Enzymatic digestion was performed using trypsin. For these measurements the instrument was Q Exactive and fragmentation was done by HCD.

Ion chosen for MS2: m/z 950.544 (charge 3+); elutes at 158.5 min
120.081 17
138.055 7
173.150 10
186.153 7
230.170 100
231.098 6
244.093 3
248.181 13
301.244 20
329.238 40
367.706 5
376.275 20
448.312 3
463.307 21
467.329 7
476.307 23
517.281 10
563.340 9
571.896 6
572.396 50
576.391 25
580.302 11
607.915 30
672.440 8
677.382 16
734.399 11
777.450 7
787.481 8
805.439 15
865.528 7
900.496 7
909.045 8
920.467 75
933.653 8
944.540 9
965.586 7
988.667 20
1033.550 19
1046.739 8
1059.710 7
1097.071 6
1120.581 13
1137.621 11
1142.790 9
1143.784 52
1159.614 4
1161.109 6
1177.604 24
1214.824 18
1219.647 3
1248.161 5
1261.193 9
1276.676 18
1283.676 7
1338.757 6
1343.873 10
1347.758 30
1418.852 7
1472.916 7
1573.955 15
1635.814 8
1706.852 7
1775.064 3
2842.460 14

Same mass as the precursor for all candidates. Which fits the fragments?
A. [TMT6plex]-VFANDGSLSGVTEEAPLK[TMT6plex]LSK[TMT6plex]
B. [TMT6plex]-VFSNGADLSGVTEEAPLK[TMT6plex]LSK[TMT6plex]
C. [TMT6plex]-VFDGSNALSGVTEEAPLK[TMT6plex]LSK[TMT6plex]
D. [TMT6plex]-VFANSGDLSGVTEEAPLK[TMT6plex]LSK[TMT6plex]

Option: B; peptide: [TMT6plex]-VFSNGADLSGVTEEAPLK[TMT6plex]LSK[TMT6plex]. Per candidate, the matched b and y ions number 29 for A, 33 for B, 29 for C and 30 for D.

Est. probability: 99%
Ion assignments:
m/z 120.081: imm. F
m/z 230.170: intact tag
m/z 231.098: int TE
m/z 244.093: int GAD
m/z 301.244: a1
m/z 329.238: b1
m/z 376.275: y1
m/z 448.312: a2
m/z 463.307: y2
m/z 467.329: y4^2
m/z 476.307: b2
m/z 563.340: b3
m/z 572.396: y6^2
m/z 576.391: y3
m/z 607.915: y7^2
m/z 672.440: y8^2
m/z 677.382: b4
m/z 734.399: b5
m/z 777.450: a6
m/z 787.481: y10^2
m/z 805.439: b6
m/z 865.528: y12^2
m/z 909.045: y13^2
m/z 920.467: b7
m/z 933.653: y4
m/z 944.540: precursor-H2O^3
m/z 965.586: y14^2
m/z 1033.550: b8
m/z 1046.739: y5
m/z 1120.581: b9
m/z 1137.621: b18^2
m/z 1143.784: y6
m/z 1177.604: b10
m/z 1214.824: y7
m/z 1261.193: y20^2
m/z 1276.676: b11
m/z 1343.873: y8
m/z 1472.916: y9
m/z 1573.955: y10
m/z 1635.814: b14
m/z 1706.852: b15